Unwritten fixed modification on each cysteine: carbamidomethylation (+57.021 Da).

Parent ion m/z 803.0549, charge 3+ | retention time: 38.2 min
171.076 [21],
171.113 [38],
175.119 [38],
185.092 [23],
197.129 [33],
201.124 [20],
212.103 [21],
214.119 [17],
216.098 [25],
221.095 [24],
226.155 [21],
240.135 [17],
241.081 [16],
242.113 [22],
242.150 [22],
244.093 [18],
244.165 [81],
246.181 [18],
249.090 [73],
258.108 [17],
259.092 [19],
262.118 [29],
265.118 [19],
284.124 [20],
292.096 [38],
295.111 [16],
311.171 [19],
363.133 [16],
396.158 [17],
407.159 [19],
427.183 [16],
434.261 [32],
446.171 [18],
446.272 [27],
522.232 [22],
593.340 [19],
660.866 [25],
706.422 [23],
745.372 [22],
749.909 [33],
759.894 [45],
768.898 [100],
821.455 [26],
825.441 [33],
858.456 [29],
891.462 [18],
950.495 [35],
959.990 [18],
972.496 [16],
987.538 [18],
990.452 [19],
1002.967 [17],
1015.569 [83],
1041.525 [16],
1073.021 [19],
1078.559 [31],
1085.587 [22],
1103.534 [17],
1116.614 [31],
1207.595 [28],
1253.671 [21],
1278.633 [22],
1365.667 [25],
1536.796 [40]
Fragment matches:
| m/z | ion |
|---|---|
| 246.181 | y2 +VK |
| 434.261 | y4 +ST |
| 1015.569 | y9 |
| 1116.614 | y10 +T |
| 1253.671 | y11 +H |
| 1536.796 | y14 +PGE |
| 768.898 | y14 2+ |
| 825.441 | y15 2+ +L |
| 972.496 | y17 2+ +YM |
| 249.090 | b2 +M[+15.9949]T |
| 363.133 | b3 +N |
| 759.894 | y14-H2O 2+ |
| 185.092 | b2-CH4SO |
| 446.171 | b4-H2O |
| 221.095 | a2 |
| 284.124 | internal PGE |
| 396.158 | internal TYM |
| 522.232 | internal PGEHT |
Best match: M[+15.9949]TNTYMLPGEHTPEEIISTVK (high, 99%)
Chemical formula: C104H167N25O36S2
Theoretical neutral mass: 2406.1447 Da
Protein match: Protein TldD (tldD, B6EM94)
Taxon: Aliivibrio salmonicida
Order not fixed by the main ion series: M1-T2, Y5-M6, P8-E10, P13-I17, S18-T19, V20-K21

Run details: Sample: Aliivibrio salmonicida LFI1238. Sample conditions: strain: LFI1238; medium: minimal medium with 1% beta-chitin as sole carbon source; time: mid-exponential phase. For digestion, trypsin was used. Mass spectrometer: Q Exactive. Fragmentation method: HCD.